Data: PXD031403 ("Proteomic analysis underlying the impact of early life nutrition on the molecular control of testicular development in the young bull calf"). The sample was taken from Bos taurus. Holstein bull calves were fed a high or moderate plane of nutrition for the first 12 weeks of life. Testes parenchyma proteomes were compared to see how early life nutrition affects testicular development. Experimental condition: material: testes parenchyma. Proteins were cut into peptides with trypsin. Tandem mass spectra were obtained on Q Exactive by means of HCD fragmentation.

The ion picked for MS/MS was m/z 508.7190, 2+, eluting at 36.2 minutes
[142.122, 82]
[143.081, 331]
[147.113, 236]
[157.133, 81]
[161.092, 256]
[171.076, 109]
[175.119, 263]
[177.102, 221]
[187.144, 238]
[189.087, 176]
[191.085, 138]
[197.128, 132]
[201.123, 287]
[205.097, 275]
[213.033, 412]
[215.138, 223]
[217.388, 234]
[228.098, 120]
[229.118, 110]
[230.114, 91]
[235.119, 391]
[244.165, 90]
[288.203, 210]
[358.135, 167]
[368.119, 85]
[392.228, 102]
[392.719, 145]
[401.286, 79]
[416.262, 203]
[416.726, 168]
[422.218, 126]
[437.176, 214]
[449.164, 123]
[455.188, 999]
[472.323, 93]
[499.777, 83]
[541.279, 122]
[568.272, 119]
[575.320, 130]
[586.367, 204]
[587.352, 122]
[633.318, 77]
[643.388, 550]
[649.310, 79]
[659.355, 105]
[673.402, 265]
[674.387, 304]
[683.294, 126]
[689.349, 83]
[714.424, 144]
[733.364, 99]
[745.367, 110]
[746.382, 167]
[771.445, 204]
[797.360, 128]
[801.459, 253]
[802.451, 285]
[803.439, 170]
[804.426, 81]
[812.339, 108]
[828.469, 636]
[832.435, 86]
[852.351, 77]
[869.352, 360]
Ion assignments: y3 = 358.135, y4 = 455.188, y4^2 = 228.098, y5 = 568.272, y6 = 683.294, y7 = 812.339, y8 = 869.352, b2 = 205.097, b4 = 449.164, y4-18 = 437.176, a2 = 177.102
Best match: FGEDIPHSD (99%)
Mods: none; Chemical formula: C44H61N11O17; Monoisotopic mass: 1015.4247 Da; Mass error: -1.2 ppm; Backbone bonds with an ion: 6 of 8; Protein's organism: Bos taurus
Looks chimeric with: LTQSNAILR (2+, m/z 508.30): y1 = 175.119, b2 = 215.138, y2 = 288.203, y3 = 401.286, y4 = 472.323, y5 = 586.367, y6 = 673.402, y7 = 801.459